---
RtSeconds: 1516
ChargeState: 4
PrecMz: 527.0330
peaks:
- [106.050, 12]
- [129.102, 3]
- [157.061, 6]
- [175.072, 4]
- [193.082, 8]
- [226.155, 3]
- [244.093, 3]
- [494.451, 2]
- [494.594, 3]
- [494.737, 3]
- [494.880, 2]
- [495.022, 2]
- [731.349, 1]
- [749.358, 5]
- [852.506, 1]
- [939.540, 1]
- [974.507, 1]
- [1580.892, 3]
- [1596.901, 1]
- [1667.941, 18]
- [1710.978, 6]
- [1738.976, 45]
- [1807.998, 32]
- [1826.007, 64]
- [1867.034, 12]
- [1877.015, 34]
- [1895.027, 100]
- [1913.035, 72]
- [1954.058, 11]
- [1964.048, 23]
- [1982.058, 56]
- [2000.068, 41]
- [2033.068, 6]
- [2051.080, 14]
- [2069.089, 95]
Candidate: GFREGTTPKPKRAAVAASSSS
Confidence: 90%
Modified residues: none
Chemical formula: C89H149N29O30
Error: +0.2 ppm
Share of listed intensity explained: 68%
Neutral mass: 2104.103 Da
Order not shown by the fragments: G1-T7, P8-K9, P10-V15
Labelled peaks:
m/z 106.05: y1
m/z 175.07: y2-H2O
m/z 193.08: y2
m/z 226.16: int PK
m/z 731.35: b7-H2O
m/z 749.36: b7
m/z 974.51: b9
m/z 1596.90: b15
m/z 1667.94: b16
m/z 1710.98: a17
m/z 1738.98: b17
m/z 1808.00: b18-H2O
m/z 1826.01: b18
m/z 1895.03: b19-H2O
m/z 1913.04: b19
m/z 1982.06: b20-H2O
m/z 2000.07: b20

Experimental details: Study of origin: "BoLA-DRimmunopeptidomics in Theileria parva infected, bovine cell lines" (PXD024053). Organism(s): Bos taurus. No enzymatic digestion preceded the measurement of these peptides.